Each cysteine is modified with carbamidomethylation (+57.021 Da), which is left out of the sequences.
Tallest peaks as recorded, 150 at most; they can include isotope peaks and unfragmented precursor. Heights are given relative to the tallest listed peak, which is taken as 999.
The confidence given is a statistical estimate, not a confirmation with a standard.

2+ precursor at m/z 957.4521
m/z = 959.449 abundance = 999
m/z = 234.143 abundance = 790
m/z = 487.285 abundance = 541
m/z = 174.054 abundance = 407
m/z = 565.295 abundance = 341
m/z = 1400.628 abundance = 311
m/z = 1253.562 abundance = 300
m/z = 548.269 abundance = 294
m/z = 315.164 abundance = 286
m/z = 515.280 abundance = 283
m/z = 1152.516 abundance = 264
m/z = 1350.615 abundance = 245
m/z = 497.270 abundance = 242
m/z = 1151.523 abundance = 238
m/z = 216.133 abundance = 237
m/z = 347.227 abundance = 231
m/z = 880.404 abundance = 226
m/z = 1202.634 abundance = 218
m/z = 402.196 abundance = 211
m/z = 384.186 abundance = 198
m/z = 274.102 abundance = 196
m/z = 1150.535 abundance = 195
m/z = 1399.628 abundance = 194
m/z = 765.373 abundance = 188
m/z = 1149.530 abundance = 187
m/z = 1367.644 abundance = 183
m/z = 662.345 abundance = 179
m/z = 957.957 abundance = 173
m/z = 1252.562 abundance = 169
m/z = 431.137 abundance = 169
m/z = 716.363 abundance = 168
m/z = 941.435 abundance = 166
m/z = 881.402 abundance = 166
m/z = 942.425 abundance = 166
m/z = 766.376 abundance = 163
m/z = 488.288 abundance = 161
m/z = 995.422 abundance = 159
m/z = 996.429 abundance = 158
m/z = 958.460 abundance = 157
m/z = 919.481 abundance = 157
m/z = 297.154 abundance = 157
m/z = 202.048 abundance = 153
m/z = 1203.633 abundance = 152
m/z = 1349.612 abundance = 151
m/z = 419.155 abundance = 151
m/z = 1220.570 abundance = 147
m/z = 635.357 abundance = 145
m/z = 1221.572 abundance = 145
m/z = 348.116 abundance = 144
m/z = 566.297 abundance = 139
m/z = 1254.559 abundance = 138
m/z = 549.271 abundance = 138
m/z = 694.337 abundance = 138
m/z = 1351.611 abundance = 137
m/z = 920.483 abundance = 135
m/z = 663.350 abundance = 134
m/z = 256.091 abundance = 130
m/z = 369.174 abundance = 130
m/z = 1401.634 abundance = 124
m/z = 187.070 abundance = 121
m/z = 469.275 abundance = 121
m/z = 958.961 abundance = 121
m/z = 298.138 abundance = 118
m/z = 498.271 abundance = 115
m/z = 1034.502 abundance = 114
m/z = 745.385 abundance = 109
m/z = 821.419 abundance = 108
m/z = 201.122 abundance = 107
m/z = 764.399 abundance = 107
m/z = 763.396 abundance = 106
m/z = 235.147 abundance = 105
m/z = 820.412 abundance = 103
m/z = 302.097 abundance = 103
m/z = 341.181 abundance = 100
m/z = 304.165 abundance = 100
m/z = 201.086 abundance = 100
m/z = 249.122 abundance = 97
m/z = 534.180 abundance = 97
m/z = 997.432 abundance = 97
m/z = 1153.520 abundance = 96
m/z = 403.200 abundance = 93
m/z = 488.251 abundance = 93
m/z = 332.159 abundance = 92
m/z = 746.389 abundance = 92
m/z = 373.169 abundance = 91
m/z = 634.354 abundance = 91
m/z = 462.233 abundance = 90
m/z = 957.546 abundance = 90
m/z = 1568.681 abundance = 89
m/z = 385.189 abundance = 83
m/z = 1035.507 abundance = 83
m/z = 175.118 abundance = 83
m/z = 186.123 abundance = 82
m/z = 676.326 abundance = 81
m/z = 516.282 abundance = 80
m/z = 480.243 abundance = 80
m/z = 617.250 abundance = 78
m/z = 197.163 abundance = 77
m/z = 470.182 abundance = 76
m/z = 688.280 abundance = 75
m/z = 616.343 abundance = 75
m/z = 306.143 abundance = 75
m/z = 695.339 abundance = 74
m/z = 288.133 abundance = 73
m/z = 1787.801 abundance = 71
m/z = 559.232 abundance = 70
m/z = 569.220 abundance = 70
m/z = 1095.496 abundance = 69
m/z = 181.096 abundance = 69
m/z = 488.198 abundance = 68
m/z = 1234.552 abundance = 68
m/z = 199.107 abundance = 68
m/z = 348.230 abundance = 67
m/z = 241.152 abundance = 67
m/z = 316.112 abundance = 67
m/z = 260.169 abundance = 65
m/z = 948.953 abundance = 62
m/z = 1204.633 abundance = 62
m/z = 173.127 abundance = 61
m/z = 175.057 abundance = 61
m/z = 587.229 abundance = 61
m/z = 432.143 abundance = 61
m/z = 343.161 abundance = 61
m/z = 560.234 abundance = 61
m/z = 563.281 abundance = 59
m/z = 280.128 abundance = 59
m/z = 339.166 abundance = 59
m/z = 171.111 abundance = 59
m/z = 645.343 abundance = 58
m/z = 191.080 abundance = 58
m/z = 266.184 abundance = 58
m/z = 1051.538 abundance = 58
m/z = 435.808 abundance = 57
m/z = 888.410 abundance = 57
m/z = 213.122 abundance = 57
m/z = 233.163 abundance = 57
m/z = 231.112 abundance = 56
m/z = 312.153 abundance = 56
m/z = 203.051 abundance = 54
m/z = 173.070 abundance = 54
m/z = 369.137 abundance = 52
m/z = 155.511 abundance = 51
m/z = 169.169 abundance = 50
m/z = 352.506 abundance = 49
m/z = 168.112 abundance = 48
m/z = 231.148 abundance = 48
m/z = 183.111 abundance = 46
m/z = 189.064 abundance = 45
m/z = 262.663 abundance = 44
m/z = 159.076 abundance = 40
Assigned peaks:
m/z 159.076: internal-TG
m/z 168.112: b2-H2O
m/z 173.127: internal-SI-CO
m/z 183.111: internal-SI-H2O
m/z 186.123: b2
m/z 187.070: internal-GE
m/z 201.086: internal-AE
m/z 201.122: internal-SI
m/z 216.133: y2-H2O
m/z 231.112: internal-FT-H2O
m/z 234.143: y2
m/z 235.147: y2 iso1
m/z 249.122: internal-FT
m/z 256.091: internal-GES-H2O
m/z 274.102: internal-GES
m/z 288.133: internal-FTG-H2O
m/z 297.154: b3-H2O
m/z 298.138: b3-NH3
m/z 302.097: internal-DDA
m/z 304.165: internal-W[+31.9898]L-CO
m/z 306.143: internal-FTG
m/z 315.164: b3
m/z 316.112: internal-DAE
m/z 332.159: internal-W[+31.9898]L
m/z 347.227: y3
m/z 348.116: internal-EW[+31.9898]
m/z 348.230: y3 iso1
m/z 373.169: internal-TGVD
m/z 384.186: b4-H2O
m/z 385.189: b4-H2O iso1
m/z 402.196: b4
m/z 403.200: b4 iso1
m/z 419.155: internal-AEW[+31.9898]
m/z 431.137: internal-DDAE
m/z 432.143: internal-DDAE iso1
m/z 487.285: a5
m/z 488.288: a5 iso1
m/z 497.270: b5-H2O
m/z 498.271: b5-H2O iso1
m/z 515.280: b5
m/z 516.282: b5 iso1
m/z 534.180: internal-DAEW[+31.9898]
m/z 548.269: y4-NH3
m/z 549.271: y4-NH3 iso1
m/z 565.295: y4
m/z 566.297: y4 iso1
m/z 634.354: a6
m/z 662.345: b6
m/z 663.350: b6 iso1
m/z 676.326: y5-H2O
m/z 694.337: y5
m/z 695.339: y5 iso1
m/z 745.385: b7-H2O
m/z 746.389: b7-H2O iso1
m/z 763.396: b7
m/z 765.373: y6
m/z 766.376: y6 iso1
m/z 820.412: b8
m/z 821.419: b8 iso1
m/z 880.404: y7
m/z 881.402: y7 iso1
m/z 919.481: b9
m/z 920.483: b9 iso1
m/z 995.422: y8
m/z 996.429: y8 iso1
m/z 997.432: y8 iso2
m/z 1034.502: b10
m/z 1035.507: b10 iso1
m/z 1149.530: b11
m/z 1150.535: b11 iso1
m/z 1151.523: y10
m/z 1152.516: y10 iso1
m/z 1153.520: y10 iso2
m/z 1220.570: b12
m/z 1221.572: b12 iso1
m/z 1234.552: y11-H2O
m/z 1252.562: y11
m/z 1349.612: b13
m/z 1350.615: b13 iso1
m/z 1351.611: b13 iso2
m/z 1399.628: y12
m/z 1400.628: y12 iso1
m/z 1401.634: y12 iso2
Proposed peptide: KGESIFTGVDDAEW[+31.9898]LSK
Estimated probability: 0.90
Molecular formula: C84H128N20O31
Monoisotopic mass: 1912.9054 Da
Intensity explained: 64%
Bond coverage: 14 of 16
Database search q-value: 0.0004
Protein's organism: Flavobacterium johnsoniae
Neutral mass: 1912.890 Da
Residues the ladder does not order: K1-G2, S16-K17

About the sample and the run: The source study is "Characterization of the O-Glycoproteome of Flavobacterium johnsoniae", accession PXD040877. The origin of the sample is Flavobacterium johnsoniae UW101. Sample details: strain: UW101; material: soluble fraction; extract: SDS-PAGE gel bands, trypsin digest. The peptides come from proteins digested with trypsin. The instrument was Orbitrap Fusion Lumos.